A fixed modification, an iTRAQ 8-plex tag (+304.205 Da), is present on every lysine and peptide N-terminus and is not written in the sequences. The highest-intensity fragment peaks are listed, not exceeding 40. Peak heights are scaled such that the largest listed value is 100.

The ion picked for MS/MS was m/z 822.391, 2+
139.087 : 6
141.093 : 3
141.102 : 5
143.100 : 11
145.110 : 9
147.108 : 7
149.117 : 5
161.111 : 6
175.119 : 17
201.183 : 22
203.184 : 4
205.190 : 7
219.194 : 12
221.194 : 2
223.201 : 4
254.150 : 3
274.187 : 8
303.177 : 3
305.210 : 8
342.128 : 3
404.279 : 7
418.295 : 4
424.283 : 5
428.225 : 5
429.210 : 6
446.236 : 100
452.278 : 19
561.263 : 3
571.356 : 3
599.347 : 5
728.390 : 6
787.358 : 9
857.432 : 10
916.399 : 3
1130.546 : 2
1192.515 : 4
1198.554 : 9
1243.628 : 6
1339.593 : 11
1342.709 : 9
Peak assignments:
m/z 175.119: y(1)+ +R
m/z 446.236: y(4)+ +PSS
m/z 561.263: y(5)+ +D
m/z 787.358: y(7)+ +PE
m/z 916.399: y(8)+ +E
m/z 1192.515: y(10)+ +FE
m/z 452.278: b(1)+ +F
m/z 599.347: b(2)+ +F
m/z 728.390: b(3)+ +E
m/z 857.432: b(4)+ +E
m/z 1198.554: b(7)+ +PED
m/z 428.225: y(4)-H2O+
m/z 429.210: y(4)-NH3+
m/z 424.283: a(1)+
m/z 571.356: a(2)+
m/z 342.128: internal-PED
m/z 305.210: intact tag
Candidate: FFEEPEDPSSR
Probability: 0.99
Runners-up: none in contention
Mods: only the fixed ones
Monoisotopic mass: 1642.7782 Da
Bonds covered: 7 of 10
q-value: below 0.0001
Measured neutral mass: 1642.767 Da
Order not shown by the fragments: P5-E6, P8-S10

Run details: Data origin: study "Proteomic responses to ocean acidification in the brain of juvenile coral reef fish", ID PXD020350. Organism: Acanthochromis polyacanthus. Experimental condition: material: whole brain; time: juvenile, 5 weeks old; extract: protein, tryptic peptides, SCX fractionated; mixed channels: control and elevated CO2 (short-term, long-term, inter-generational) for sensitive and tolerant parental phenotypes. Protein cleavage by trypsin. Spectra were acquired on Q Exactive HF.